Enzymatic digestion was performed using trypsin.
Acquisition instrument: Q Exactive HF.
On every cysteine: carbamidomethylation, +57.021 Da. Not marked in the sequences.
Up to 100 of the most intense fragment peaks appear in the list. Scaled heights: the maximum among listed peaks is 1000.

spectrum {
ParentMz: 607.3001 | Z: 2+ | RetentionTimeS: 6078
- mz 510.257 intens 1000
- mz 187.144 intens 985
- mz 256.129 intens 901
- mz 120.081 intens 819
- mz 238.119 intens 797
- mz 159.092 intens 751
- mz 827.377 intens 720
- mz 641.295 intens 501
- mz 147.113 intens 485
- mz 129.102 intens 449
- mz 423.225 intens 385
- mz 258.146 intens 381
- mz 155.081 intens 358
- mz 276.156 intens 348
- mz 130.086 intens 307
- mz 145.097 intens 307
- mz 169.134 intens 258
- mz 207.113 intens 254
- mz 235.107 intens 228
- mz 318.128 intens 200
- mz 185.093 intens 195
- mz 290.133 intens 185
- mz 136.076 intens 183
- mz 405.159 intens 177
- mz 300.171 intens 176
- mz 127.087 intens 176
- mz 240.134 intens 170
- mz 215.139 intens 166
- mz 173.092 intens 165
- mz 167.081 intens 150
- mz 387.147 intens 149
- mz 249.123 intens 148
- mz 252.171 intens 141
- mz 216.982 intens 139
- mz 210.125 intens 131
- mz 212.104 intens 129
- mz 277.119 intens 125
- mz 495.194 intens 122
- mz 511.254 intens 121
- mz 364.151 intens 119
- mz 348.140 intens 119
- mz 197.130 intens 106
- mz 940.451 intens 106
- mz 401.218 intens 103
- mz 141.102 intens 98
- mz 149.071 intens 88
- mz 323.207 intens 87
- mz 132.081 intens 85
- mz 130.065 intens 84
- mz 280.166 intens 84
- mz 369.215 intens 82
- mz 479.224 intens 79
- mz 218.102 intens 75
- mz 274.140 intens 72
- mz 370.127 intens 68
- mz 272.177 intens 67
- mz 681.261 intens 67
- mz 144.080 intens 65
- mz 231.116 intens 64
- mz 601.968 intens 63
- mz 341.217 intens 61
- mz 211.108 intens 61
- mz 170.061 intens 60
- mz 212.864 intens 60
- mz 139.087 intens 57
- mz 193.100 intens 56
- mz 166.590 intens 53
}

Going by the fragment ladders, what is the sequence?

Precursor m/z 607.3001 at 2+ works out to 1212.586 Da neutral mass.

y series | from C-terminus | start H2O + H+ (19.018):
y1 147.113: +128.095 = K
y2 276.156: +129.043 = E
y3 423.225: +147.069 = F
y4 510.257: +87.032 = S
y5 641.295: +131.038 = M
y6 827.377: +186.082 = W
Intact peptide (MH+) less the final y ion: 386.22 = an open gap

Stepping through the b ions from the N-terminus, beginning from a proton (1.007):
b2 173.092: +172.085 = a gap (could be A + T, in either order)
b3 274.140: +101.048 = T

Between the cleavages of b 274.140 and y 827.377, by the precursor mass: 113.08 = L/I

Sequence with mass gaps: [gap 172.085]TLWMSFEK. Leu and Ile weigh the same, so both are written L.

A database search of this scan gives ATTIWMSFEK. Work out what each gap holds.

172.085 Da is AT, whose residues add up to 172.085.
Its calculated mass is 1212.585 Da, and the precursor gives 1212.586.

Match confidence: 99%
Fragment assignments: [(120.081, "Imm-F"), (129.102, "y1-18"), (130.086, "y1-17"), (145.097, "a2"), (147.113, "y1"), (155.081, "b2-18"), (159.092, "Imm-W"), (173.092, "b2"), (187.144, "internal TI-28"), (197.130, "internal TI-18"), (207.113, "internal SF-28"), (215.139, "internal TI"), (235.107, "internal SF"), (249.123, "internal FE-28"), (256.129, "b3-18"), (258.146, "y2-18"), (272.177, "internal IW-28"), (274.140, "b3"), (276.156, "y2"), (277.119, "internal FE"), (290.133, "internal WM-28"), (300.171, "internal IW"), (318.128, "internal WM"), (364.151, "internal SFE"), (369.215, "b4-18"), (387.147, "internal WMS-18"), (401.218, "internal TIW"), (405.159, "internal WMS"), (423.225, "y3"), (495.194, "internal MSFE"), (510.257, "y4"), (641.295, "y5"), (827.377, "y6")]